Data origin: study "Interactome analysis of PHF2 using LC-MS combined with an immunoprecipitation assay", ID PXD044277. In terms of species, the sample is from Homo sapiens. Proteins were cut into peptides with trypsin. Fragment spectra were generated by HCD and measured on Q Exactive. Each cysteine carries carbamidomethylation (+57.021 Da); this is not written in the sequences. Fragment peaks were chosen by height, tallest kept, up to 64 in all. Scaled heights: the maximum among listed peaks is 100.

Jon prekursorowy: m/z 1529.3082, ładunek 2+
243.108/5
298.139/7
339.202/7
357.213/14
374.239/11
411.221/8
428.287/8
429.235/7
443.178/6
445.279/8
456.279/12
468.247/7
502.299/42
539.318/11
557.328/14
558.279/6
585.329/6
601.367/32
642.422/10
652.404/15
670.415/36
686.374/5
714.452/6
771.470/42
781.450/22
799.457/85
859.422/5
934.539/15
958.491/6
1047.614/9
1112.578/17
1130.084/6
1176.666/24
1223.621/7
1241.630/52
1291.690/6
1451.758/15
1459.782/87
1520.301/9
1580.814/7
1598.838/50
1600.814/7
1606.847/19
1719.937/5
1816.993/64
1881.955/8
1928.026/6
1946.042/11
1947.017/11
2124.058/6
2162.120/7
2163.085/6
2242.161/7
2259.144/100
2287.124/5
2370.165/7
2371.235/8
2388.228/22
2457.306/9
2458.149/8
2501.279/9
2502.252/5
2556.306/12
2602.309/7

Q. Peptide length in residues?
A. It has 28 residues.

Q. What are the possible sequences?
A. KLDVTIEPSEEPLFPADELYGIVGANLK, 99%

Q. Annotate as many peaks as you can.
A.
374.239	y3
445.279	y4
502.299	y5
601.367	y6
714.452	y7
771.470	y8
934.539	y9
1047.614	y10
1176.666	y11
1291.690	y12
1459.782	y14
1606.847	y15
1719.937	y16
1816.993	y17
1946.042	y18
2162.120	y20
2259.144	y21
1130.084	y21 2+
2388.228	y22
2501.279	y23
2602.309	y24
357.213	b3
456.279	b4
557.328	b5
670.415	b6
799.457	b7
1112.578	b10
1241.630	b11
1451.758	b13
1598.838	b14
1881.955	b17
2124.058	b19
2287.124	b20
2556.306	b23
1928.026	y18-H2O
2242.161	y21-NH3
2370.165	y22-H2O
339.202	b3-H2O
539.318	b5-H2O
652.404	b6-H2O
781.450	b7-H2O
1223.621	b11-H2O
1580.814	b14-H2O
428.287	a4
642.422	a6
1520.301	prec-H2O 2+
243.108	internal GAN
429.235	internal LDVT
443.178	internal EPSE

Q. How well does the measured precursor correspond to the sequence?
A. Calculation gives m/z 1529.3052, hence an error of +2.0 ppm.

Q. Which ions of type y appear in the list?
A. y3, y4, y5, y6, y7, y8, y9, y10, y11, y12, y14, y15, y16, y17, y18, y20, y21, y22, y23 and y24.